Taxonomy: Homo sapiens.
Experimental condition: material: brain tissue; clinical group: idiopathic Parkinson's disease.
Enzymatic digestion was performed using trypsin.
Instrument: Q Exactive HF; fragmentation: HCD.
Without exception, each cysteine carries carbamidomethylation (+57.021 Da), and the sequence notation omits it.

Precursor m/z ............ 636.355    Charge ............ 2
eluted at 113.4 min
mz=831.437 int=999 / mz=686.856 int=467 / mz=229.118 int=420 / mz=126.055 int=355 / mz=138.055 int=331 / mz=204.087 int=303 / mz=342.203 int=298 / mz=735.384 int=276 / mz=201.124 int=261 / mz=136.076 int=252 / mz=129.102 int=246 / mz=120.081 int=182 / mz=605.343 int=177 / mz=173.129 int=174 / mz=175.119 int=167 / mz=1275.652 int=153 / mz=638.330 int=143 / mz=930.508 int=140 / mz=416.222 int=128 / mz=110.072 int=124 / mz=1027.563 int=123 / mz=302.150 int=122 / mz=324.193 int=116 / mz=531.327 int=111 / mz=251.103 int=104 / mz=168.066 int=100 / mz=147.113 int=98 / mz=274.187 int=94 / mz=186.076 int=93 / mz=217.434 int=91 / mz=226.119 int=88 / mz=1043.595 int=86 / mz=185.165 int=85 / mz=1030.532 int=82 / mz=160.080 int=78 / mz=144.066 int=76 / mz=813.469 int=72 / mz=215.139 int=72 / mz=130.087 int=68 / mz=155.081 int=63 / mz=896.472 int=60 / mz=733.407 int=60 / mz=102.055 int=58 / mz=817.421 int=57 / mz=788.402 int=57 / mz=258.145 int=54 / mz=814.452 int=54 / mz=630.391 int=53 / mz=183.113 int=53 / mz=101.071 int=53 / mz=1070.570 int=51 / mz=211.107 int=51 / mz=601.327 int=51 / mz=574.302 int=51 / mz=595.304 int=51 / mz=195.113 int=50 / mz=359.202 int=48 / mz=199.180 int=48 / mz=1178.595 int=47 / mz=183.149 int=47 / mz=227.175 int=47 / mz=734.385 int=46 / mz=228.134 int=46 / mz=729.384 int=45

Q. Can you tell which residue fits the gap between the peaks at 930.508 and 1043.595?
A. The separation is 113.087, consistent with leucine or isoleucine (L/I) at residue mass 113.084.

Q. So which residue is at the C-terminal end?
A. Arginine, written R.

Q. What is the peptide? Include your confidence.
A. EVLVPEGPLYR, 0.99

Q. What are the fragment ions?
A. a1 (102.055); Imm-Y (136.076); y1 (175.119); a2 (201.124); b2-18 (211.107); b2 (229.118); b3-18 (324.193); b3 (342.203); y7(2+) (416.222); y5 (605.343); y6 (734.385); y7 (831.437); y8 (930.508); y9 (1043.595)